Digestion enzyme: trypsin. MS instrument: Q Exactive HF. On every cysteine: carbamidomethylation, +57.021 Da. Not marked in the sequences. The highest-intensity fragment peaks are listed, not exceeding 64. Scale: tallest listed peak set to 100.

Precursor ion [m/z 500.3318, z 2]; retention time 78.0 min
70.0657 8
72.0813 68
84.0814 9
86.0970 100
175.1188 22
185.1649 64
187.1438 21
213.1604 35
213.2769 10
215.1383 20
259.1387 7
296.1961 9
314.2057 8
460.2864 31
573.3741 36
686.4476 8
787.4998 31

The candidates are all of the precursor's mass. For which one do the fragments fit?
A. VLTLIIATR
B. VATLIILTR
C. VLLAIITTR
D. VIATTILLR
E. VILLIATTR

VLTLIIATR, listed as A.

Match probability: 99%
Fragment matches:
mz,ion
72.0813,V immonium
86.0970,L/I immonium
175.1188,y1
185.1649,a2
187.1438,internal LT-28
213.1604,b2
215.1383,internal LT
259.1387,y2-17
296.1961,b3-18
314.2057,b3
460.2864,y4
573.3741,y5
686.4476,y6
787.4998,y7